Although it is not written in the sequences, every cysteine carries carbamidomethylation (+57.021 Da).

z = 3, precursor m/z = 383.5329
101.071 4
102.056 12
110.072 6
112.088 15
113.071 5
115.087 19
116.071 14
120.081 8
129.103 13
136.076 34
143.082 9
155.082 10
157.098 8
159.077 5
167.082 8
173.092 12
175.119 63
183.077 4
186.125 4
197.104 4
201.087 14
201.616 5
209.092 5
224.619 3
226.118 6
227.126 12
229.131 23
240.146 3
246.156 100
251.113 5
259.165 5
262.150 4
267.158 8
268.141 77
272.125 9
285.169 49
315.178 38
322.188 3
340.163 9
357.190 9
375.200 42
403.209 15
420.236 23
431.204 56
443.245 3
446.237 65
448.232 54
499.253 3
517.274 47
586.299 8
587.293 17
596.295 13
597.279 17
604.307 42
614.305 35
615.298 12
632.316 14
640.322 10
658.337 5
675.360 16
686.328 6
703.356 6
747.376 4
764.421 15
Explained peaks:
* 175.119 = y1
* 246.156 = y2
* 375.200 = y3
* 446.237 = y4
* 517.274 = y5
* 604.307 = y6
* 285.169 = b2
* 448.232 = b3
* 224.619 = b3^2
* 632.316 = b5
* 703.356 = b6
* 229.131 = y2-17
* 357.190 = y3-18
* 586.299 = y6-18
* 267.158 = b2-18
* 268.141 = b2-17
* 431.204 = b3-17
* 614.305 = b5-18
* 686.328 = b6-17
* 101.071 = a1
* 420.236 = a3
* 675.360 = a6
* 115.087 = int AA-28
* 143.082 = int AA
* 159.077 = int SA
* 173.092 = int AE-28
* 183.077 = int AE-18
* 201.087 = int AE
* 272.125 = int AAE
* 102.056 = imm(E)
* 112.088 = imm(R-17)
* 136.076 = imm(Y)
First choice: QRYPSAAEAR, very strong, 99%
Precursor mass error: +3.0 ppm
Intensity explained: 75%
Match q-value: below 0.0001
Neutral mass: 1147.577 Da
Residues the ladder does not order: Q1-R2

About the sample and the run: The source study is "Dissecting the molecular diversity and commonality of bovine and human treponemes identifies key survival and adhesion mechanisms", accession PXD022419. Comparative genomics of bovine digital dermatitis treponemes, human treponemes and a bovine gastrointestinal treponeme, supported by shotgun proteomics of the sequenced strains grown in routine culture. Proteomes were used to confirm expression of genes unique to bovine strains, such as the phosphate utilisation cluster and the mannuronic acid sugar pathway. Sample details: material: cell pellet. Cleavage enzyme: trypsin. Recorded on Q Exactive.